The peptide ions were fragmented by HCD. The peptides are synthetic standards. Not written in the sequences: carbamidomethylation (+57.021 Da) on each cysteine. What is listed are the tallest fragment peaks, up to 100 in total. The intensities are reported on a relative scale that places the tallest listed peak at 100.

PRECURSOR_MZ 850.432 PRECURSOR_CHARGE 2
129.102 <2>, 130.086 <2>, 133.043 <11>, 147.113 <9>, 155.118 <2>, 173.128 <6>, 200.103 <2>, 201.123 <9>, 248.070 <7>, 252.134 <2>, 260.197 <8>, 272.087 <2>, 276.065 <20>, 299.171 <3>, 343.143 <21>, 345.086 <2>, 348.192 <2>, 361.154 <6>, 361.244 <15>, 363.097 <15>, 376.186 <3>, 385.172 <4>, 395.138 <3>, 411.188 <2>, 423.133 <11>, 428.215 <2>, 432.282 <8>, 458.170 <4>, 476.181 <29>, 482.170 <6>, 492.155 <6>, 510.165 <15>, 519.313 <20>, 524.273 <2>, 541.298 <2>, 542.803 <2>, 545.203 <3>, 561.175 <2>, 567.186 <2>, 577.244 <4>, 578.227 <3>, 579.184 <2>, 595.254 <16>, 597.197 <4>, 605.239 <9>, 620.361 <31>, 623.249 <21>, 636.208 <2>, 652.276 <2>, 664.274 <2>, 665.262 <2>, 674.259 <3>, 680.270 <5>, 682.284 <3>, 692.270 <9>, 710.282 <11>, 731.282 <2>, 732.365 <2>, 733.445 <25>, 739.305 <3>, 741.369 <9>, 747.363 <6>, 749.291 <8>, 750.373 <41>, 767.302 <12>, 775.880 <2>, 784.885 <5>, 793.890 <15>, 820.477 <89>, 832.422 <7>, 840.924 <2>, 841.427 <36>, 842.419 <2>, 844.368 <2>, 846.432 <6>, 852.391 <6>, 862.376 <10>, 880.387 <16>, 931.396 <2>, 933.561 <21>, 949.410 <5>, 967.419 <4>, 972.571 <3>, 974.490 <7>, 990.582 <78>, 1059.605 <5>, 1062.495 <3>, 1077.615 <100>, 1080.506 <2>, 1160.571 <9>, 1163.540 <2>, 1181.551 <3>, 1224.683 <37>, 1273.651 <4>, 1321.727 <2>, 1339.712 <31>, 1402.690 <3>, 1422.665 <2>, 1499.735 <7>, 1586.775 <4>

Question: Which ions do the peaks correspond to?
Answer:
y11 1077.615
y8 820.477
y10 990.582
y14++ 750.373
y12 1224.683
p-H2O++ 841.427
y6 620.361
y13 1339.712
b4 476.181
y7 733.445
b5 623.249
b3-H2O 343.143
y9 933.561
y5 519.313
int(CD) 276.065
a5 595.254
b8 880.387
y3 361.244
int(SCD) 363.097
int(SCDF) 510.165
y15++ 793.890
b7 767.302
int(CDF) 423.133
b6 710.282
imm. C(cam) 133.043
b8-H2O 862.376
b5-H2O 605.239
b6-H2O 692.270
y14-H2O++ 741.369
y1 147.113
b2 201.123
y4 432.282
b7-H2O 749.291
y2 260.197
y14 1499.735
int(SC) 248.070
b3 361.154
a8 852.391
a2 173.128
y11-H2O 1059.605
b9-H2O 949.410
y15-H2O++ 784.885
b4-H2O 458.170
b9 967.419
y15 1586.775
a7 739.305
b10-H2O 1062.495
y10-H2O 972.571
a6 682.284
b11 1181.551
b10 1080.506
b14-H2O 1422.665
y1-H2O 129.102
b11-H2O 1163.540
int(SCD-H2O) 345.086
y1-NH3 130.086

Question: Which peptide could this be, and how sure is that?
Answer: LSCDFSGLSLTSATLK
Confidence in the match: confident, 99%